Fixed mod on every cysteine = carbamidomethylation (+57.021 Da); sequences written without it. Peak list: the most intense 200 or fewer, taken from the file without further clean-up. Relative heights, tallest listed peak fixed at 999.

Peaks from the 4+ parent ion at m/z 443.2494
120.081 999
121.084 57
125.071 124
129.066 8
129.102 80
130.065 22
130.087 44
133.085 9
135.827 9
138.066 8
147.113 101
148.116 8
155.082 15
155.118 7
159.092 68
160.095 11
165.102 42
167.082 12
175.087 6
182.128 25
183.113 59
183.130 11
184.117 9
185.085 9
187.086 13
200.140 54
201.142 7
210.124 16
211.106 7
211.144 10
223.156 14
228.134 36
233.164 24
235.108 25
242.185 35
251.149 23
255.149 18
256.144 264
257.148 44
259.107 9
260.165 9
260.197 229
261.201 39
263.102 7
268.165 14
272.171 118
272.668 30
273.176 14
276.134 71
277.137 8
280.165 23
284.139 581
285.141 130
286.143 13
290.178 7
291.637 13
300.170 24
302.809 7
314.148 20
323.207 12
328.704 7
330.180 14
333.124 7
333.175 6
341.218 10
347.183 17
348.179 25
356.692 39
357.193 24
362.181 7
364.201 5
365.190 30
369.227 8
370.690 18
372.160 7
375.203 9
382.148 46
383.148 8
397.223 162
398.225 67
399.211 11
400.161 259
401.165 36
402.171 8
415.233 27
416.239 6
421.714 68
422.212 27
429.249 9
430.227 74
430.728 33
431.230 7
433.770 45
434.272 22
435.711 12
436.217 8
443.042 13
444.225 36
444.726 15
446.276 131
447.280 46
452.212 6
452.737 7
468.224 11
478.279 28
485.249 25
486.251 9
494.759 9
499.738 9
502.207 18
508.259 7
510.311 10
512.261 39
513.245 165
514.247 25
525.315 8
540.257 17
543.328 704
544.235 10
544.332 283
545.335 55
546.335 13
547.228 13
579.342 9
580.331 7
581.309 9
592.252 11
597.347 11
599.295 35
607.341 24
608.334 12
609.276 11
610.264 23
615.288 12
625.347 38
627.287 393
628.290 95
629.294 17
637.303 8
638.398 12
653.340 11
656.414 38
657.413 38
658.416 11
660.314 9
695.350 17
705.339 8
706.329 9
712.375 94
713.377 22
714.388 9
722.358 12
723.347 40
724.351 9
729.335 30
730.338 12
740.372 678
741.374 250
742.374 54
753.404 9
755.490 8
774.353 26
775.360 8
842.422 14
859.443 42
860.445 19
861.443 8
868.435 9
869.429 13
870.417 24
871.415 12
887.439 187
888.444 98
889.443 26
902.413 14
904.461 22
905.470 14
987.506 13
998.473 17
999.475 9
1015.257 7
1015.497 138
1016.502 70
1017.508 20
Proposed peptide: DFHINLFQVLPWLK [very high]
Mods: none
Elemental formula: C88H128N20O19
Error: +1.1 ppm
Intensity explained: 82%
Backbone bonds with an ion: 12 of 13
Protein match: Complement factor B (CFB, P00751)
Position in protein: 740-753
Protein's organism: Homo sapiens
Order taken from the database: D1-F2
Peak annotations: imm F 120.081; y4 543.328; b6 740.372; int(PW) 284.139; b5 627.287; y4 iso1 544.332; int(PW-CO) 256.144; b3 400.161; b6 iso1 741.374; y2 260.197; b7 887.439; b4 513.245; int(LPW) 397.223; b8 1015.497; y3 446.276; int(PW) iso1 285.141; y4²⁺ 272.171; y1 147.113; b7 iso1 888.444; b5 iso1 628.290; a6 712.375; y1-H2O 129.102; int(FQ) 276.134; b8 iso1 1016.502; imm W 159.092; int(LPW) iso1 398.225; imm F iso1 121.084; y4 iso2 545.335; int(IN-CO) 200.140; b6 iso2 742.374; b3-H2O 382.148; y3 iso1 447.280; int(PW-CO) iso1 257.148; y1-NH3 130.087; a7 859.443; b6-NH3 723.347; y2 iso1 261.201; int(FHIN) 512.261; y5 656.414; int(IN) 228.134; b3 iso1 401.165; y2-H2O 242.185; a5 599.295; int(HIN) 365.190; int(HINL) 478.279; b7 iso2 889.443; b4 iso1 514.247; a4 485.249; a2 235.108; int(WL) 300.170; b7-NH3 870.417; b5-NH3 610.264; int(HI) 251.149; a6 iso1 713.377; b5²⁺ 314.148; b8 iso2 1017.508; a7 iso1 860.445; b6²⁺ 370.690; b8-NH3 998.473; b5 iso2 629.294; int(HI-CO) 223.156; y4 iso3 546.335; int(PW) iso2 286.143; a8 987.506; b7-H2O 869.429; b7-NH3 iso1 871.415; b7-NH3²⁺ 435.711; b6-H2O 722.358; imm W iso1 160.095; b5-H2O 609.276; int(LPWL) 510.311; int(LP) 211.144; int(INL) 341.218; y3-NH3 429.249; int(NLF) 375.203; b6-NH3 iso1 724.351; b8-NH3 iso1 999.475; b8-NH3²⁺ 499.738; a4 iso1 486.251; y1 iso1 148.116; int(FQ) iso1 277.137; y4-H2O 525.315; a7 iso2 861.443; b3-H2O iso1 383.148; b3 iso2 402.171; b7-NH3²⁺ iso1 436.217; b2 263.102; int(IN-CO) iso1 201.142

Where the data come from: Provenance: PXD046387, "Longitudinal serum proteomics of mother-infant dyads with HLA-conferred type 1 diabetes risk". Derived from Homo sapiens. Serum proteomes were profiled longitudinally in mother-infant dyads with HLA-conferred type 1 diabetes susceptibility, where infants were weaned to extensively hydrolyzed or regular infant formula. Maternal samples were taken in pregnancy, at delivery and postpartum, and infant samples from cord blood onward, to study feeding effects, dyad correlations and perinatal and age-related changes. The sample: material: cord blood serum; clinical group: HLA-conferred type 1 diabetes risk; time: birth. Digested with trypsin. How were the spectra acquired? On Q Exactive HF, using HCD.